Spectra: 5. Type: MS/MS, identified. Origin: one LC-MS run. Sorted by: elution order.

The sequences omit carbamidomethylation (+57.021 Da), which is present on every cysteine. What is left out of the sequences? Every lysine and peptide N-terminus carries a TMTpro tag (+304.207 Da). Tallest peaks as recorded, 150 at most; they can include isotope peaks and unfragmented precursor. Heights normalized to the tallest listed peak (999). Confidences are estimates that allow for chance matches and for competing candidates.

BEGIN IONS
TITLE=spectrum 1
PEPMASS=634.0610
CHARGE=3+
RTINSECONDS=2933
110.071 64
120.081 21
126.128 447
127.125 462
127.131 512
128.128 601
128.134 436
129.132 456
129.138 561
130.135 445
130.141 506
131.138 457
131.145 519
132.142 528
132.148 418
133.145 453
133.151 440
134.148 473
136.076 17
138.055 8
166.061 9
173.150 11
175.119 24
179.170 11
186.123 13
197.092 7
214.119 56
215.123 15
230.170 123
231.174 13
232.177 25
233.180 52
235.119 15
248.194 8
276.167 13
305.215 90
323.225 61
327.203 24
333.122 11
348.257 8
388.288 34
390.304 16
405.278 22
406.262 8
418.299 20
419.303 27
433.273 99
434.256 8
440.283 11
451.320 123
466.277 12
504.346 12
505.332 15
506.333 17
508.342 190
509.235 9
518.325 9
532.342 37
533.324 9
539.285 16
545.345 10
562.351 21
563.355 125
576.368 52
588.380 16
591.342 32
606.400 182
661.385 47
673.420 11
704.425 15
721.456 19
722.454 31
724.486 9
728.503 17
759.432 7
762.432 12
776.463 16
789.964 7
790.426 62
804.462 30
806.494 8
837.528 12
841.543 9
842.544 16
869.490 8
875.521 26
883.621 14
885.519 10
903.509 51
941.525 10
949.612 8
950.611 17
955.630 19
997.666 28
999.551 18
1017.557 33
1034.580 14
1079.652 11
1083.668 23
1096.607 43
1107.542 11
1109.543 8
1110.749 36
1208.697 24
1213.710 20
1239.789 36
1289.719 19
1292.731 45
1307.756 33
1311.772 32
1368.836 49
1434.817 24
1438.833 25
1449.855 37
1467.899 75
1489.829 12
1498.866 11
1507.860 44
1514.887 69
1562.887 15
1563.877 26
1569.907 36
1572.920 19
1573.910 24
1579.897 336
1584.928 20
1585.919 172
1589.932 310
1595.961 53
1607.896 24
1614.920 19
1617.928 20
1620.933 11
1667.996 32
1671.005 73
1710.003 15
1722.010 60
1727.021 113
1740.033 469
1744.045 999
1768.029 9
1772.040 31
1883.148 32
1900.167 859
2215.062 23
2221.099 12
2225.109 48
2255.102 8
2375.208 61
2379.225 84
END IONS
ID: QVEELNKK (0.90)
Mods: only the fixed ones
Measured neutral mass: 1899.161 Da
Fragment ions: reporter ion 126.128, reporter ion 127.125, reporter ion 127.131, reporter ion 128.128, reporter ion 128.134, reporter ion 129.132, reporter ion 129.138, reporter ion 130.135, reporter ion 130.141, reporter ion 131.138, reporter ion 131.145, reporter ion 132.142, reporter ion 132.148, reporter ion 133.145, reporter ion 133.151, reporter ion 134.148, intact tag 305.215, a1 405.278, b1 433.273, y1 451.320, a2 504.346, b2 532.342, b3 661.385, a4 762.432, b4 790.426, a5 875.521, y2 883.621, b5 903.509, y3 997.666, b6-H2O 999.551, b6 1017.557, y4 1110.749, y5 1239.789, y6 1368.836, b7 1449.855, y7 1467.899, p 1900.167

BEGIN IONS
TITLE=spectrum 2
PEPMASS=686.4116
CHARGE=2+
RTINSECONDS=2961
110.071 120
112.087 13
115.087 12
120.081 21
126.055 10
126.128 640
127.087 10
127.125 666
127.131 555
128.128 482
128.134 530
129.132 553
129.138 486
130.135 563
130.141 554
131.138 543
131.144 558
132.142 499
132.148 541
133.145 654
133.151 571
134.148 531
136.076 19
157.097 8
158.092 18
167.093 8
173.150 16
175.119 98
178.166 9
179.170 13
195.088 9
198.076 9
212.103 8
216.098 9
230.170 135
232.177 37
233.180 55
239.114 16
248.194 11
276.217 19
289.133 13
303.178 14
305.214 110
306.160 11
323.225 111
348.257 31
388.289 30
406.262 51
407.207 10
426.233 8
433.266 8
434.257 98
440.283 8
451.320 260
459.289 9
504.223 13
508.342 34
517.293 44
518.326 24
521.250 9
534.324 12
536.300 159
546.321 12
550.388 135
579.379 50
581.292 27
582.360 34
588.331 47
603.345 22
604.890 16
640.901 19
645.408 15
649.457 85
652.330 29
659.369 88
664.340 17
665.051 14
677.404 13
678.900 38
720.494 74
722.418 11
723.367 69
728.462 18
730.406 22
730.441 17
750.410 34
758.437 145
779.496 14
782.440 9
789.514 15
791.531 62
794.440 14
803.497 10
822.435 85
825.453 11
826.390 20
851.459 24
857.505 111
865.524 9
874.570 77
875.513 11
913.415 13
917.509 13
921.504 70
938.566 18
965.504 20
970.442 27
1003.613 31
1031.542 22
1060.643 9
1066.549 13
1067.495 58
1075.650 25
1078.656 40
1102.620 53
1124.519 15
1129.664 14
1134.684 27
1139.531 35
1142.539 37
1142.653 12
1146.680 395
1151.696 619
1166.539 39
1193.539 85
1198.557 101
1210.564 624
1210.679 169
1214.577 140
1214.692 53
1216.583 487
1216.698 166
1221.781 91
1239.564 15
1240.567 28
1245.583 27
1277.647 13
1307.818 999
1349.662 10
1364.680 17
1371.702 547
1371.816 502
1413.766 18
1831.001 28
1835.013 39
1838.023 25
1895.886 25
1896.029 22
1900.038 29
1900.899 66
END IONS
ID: EM[+15.9949]AAVVK (0.90)
Mods: oxidation on M2
Measured neutral mass: 1370.809 Da
Fragment ions: reporter ion 126.128, reporter ion 127.125, reporter ion 127.131, reporter ion 128.128, reporter ion 128.134, reporter ion 129.132, reporter ion 129.138, reporter ion 130.135, reporter ion 130.141, reporter ion 131.138, reporter ion 131.144, reporter ion 132.142, reporter ion 132.148, reporter ion 133.145, reporter ion 133.151, reporter ion 134.148, intact tag 305.214, a1 406.262, b1 434.257, y1 451.320, b2-CH4SO 517.293, y2 550.388, b2 581.292, b3-CH4SO 588.331, y3 649.457, b3 652.330, b4-CH4SO 659.369, p-H2O^2+ 677.404, y4 720.494, b4 723.367, b5-CH4SO 758.437, y5 791.531, a5 794.440, b5 822.435, b6-CH4SO 857.505, y6-CH4SO 874.570, b6 921.504, y6 938.566, p 1371.816

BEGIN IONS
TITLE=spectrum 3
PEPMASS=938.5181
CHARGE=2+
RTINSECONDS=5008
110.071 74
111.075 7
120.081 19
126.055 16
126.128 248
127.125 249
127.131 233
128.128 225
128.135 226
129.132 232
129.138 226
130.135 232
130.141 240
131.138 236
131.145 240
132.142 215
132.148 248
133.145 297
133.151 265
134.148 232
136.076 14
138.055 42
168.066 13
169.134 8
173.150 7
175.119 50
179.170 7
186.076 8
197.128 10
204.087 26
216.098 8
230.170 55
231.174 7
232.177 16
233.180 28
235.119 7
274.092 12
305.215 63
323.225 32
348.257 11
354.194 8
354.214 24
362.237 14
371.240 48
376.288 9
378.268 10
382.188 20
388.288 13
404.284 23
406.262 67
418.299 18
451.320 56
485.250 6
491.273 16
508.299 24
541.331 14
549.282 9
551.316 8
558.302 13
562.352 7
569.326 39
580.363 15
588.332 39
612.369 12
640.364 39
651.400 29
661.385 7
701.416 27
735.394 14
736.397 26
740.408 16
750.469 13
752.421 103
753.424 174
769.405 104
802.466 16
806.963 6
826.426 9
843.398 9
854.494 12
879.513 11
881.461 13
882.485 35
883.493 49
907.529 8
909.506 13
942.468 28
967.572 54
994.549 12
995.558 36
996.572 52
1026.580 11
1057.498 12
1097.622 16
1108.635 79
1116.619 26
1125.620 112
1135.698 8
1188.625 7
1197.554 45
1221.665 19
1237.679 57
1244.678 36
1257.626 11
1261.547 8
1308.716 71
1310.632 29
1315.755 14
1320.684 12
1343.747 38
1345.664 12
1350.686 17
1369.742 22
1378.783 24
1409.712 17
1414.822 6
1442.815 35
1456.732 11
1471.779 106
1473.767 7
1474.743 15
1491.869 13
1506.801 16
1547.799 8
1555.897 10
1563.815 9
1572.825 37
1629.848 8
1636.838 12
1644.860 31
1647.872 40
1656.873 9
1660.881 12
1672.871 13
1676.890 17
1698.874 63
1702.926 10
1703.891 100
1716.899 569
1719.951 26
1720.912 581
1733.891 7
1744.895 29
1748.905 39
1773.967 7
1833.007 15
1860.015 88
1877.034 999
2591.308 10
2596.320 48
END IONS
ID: TYAEILEPFHPVR (0.90)
Mods: only the fixed ones
Measured neutral mass: 1875.022 Da
Fragment ions: imm(H) 110.071, imm(H) isotope 111.075, imm(F) 120.081, reporter ion 126.128, reporter ion 127.125, reporter ion 127.131, reporter ion 128.128, reporter ion 128.135, reporter ion 129.132, reporter ion 129.138, reporter ion 130.135, reporter ion 130.141, reporter ion 131.138, reporter ion 131.145, reporter ion 132.142, reporter ion 132.148, reporter ion 133.145, reporter ion 133.151, reporter ion 134.148, imm(Y) 136.076, y1 175.119, intact tag 305.215, y3-NH3 354.214, y3 371.240, a1 378.268, b1 406.262, y4-NH3 491.273, y4 508.299, a2 541.331, b2-H2O 551.316, b2 569.326, a3 612.369, b3 640.364, y6-NH3 735.394, y6 752.421, b4 769.405, a5 854.494, y7 881.461, b5 882.485, y8 994.549, b8 1221.665

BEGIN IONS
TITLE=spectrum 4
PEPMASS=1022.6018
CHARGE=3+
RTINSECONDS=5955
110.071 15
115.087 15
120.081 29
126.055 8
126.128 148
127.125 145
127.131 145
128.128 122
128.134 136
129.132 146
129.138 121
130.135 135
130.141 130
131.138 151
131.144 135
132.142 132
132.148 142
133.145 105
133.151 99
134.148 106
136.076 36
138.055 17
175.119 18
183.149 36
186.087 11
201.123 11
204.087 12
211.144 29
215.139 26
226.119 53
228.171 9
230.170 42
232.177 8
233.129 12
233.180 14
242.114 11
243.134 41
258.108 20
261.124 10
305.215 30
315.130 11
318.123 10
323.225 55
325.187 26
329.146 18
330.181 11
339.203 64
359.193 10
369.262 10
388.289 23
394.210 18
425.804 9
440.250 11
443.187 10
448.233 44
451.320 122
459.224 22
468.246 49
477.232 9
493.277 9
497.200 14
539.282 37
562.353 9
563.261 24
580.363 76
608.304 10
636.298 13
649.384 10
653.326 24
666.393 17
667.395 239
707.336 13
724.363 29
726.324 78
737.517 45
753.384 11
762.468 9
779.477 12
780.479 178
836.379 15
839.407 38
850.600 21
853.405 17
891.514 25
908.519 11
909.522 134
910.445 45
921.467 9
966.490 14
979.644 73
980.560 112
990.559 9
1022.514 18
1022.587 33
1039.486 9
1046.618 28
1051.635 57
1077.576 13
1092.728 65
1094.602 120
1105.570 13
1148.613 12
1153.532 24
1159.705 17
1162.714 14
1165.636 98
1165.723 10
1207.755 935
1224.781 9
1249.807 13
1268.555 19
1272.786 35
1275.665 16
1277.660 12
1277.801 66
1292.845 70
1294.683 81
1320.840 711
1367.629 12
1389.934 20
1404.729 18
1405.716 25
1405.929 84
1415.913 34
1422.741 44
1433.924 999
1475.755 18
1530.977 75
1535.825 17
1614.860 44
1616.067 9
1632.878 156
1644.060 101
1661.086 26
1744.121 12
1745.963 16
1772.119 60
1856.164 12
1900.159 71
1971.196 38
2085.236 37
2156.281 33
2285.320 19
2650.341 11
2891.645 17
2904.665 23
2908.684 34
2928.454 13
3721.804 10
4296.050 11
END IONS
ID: KLELDILPLQEANAELSEK (0.99)
Mods: only the fixed ones
Measured neutral mass: 3064.784 Da
Fragment ions: reporter ion 126.128, reporter ion 127.125, reporter ion 127.131, reporter ion 128.128, reporter ion 128.134, reporter ion 129.132, reporter ion 129.138, reporter ion 130.135, reporter ion 130.141, reporter ion 131.138, reporter ion 131.144, reporter ion 132.142, reporter ion 132.148, reporter ion 133.145, reporter ion 133.151, reporter ion 134.148, int(LP-CO) 183.149, int(AN) 186.087, int(LS) 201.123, int(LP) 211.144, int(LE-CO) 215.139, int(LE) 243.134, int(QE) 258.108, intact tag 305.215, int(EAN) 315.130, int(QEA) 329.146, int(PLQ) 339.203, b1^2+ 369.262, b2^2+ 425.804, int(QEAN) 443.187, y1 451.320, int(PLQE) 468.246, int(PLQEA) 539.282, y2-H2O 562.353, y2 580.363, y3-H2O 649.384, int(PLQEAN) 653.326, y3 667.395, b1 737.517, y4-H2O 762.468, y4 780.479, b2 850.600, y5-H2O 891.514, y5 909.522, b3 979.644, y6 980.560, y7-NH3 1077.576, b4 1092.728, y7 1094.602, y8-NH3 1148.613, y8 1165.636, b5 1207.755, y9-NH3 1277.660, a6 1292.845, y9 1294.683, b6 1320.840, y10-H2O 1404.729, y10-NH3 1405.716, a7 1405.929, b7-H2O 1415.913, y10 1422.741, b7 1433.924, b8 1530.977, y11 1535.825, y12-H2O 1614.860, a9 1616.067, y12 1632.878, b9 1644.060, a10 1744.121, y13 1745.963, b10 1772.119

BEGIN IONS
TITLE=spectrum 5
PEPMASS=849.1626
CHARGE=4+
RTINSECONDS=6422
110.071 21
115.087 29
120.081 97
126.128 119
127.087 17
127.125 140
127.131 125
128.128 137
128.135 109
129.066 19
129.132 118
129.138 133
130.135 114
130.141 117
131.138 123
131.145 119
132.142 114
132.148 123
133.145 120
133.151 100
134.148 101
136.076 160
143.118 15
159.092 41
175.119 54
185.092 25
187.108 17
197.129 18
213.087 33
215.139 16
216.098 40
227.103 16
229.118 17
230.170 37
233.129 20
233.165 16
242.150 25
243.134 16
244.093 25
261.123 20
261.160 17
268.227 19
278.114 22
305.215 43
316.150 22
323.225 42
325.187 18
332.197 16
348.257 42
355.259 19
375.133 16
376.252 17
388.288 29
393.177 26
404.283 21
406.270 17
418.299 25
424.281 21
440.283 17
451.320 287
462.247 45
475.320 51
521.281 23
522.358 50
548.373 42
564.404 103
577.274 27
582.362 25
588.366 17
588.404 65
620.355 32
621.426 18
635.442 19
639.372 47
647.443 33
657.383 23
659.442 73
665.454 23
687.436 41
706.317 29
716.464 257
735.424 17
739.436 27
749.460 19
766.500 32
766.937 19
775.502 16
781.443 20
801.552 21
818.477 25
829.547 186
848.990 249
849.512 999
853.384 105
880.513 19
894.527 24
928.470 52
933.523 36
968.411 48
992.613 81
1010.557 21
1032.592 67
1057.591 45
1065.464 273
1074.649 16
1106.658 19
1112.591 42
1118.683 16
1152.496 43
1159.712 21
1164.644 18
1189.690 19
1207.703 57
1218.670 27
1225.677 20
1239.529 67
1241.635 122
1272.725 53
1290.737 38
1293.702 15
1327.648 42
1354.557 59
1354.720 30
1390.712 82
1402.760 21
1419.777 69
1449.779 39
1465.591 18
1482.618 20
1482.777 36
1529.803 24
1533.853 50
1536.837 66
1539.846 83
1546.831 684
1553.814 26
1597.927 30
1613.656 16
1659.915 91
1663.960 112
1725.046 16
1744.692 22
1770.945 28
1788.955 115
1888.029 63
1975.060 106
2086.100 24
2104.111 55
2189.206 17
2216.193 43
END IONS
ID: AVLAGIYNTTELVMMQDSSPDFEDTWR (0.99)
Mods: only the fixed ones
Measured neutral mass: 3392.621 Da
Fragment ions: imm(F) 120.081, reporter ion 126.128, reporter ion 127.125, reporter ion 127.131, reporter ion 128.128, reporter ion 128.135, reporter ion 129.132, reporter ion 129.138, reporter ion 130.135, reporter ion 130.141, reporter ion 131.138, reporter ion 131.145, reporter ion 132.142, reporter ion 132.148, reporter ion 133.145, reporter ion 133.151, reporter ion 134.148, imm(Y) 136.076, imm(W) 159.092, y1 175.119, int(LAG) 242.150, intact tag 305.215, a1 348.257, int(MQD) 375.133, b1 376.252, y3 462.247, b2 475.320, y4 577.274, b3 588.404, b4 659.442, y5 706.317, b5 716.464, a6 801.552, b6 829.547, y6 853.384, y7 968.411, b7 992.613, y8 1065.464, b8 1106.658, y9 1152.496, b9-H2O 1189.690, b9 1207.703, y10 1239.529, b10-H2O 1290.737, y11 1354.557, b11-H2O 1419.777, y12-NH3 1465.591, y12 1482.618, b12-NH3 1533.853, y13 1613.656, y14 1744.692

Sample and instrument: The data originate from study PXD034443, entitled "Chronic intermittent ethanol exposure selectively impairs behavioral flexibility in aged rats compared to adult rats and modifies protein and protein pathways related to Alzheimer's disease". This one is from Rattus norvegicus. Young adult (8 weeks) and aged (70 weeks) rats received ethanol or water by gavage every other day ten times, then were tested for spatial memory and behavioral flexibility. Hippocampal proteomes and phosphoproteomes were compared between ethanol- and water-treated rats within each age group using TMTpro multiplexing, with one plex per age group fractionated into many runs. The sample: material: hippocampus; time: young adult (8 weeks old at start); tmt mix: ethanol gavage and water gavage rats; fraction: 5. Proteins were cut into peptides with trypsin. Instrument: Q Exactive HF.